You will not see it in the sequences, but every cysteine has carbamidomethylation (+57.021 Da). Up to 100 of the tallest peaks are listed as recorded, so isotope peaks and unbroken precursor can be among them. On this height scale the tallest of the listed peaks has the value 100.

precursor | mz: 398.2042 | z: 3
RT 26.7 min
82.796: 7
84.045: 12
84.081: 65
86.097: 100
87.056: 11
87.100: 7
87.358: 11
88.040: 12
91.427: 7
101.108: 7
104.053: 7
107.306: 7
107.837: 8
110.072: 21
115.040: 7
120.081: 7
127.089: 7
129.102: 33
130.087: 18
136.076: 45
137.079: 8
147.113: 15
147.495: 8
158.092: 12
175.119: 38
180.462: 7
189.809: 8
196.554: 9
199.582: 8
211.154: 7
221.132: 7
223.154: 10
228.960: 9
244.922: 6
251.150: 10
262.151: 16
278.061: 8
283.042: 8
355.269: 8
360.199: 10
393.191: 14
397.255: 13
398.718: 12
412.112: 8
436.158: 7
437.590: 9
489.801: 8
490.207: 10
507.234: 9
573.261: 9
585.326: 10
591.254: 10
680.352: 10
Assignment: KLIDDTNMSR (prob. 0.99)
Theoretical neutral mass: 1191.5918 Da
Mass error: -0.8 ppm
Intensity explained: 45%
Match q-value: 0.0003
Protein: Keratin 18a, tandem duplicate 1 (LOC115585319, A0A671U6B7)
Position in protein: 188-197
Measured neutral mass: 1191.591 Da
Ions assigned:
Imm-K-NH3: 84.081
Imm-L/I: 86.097
Imm-N: 87.056
Imm-L/I 13C: 87.100
Imm-D: 88.040
a1: 101.108
Imm-M: 104.053
y1-NH3: 158.092
y1: 175.119
y2: 262.151
b3: 355.269
y3: 393.191
y4-NH3: 490.207
y4: 507.234
b5: 585.326
y5-NH3: 591.254

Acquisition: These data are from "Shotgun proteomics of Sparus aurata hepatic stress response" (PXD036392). This one is from Sparus aurata. The sample: material: liver; trial: net handling; time: 45 days. Digestion protease: trypsin. MS instrument: Q Exactive.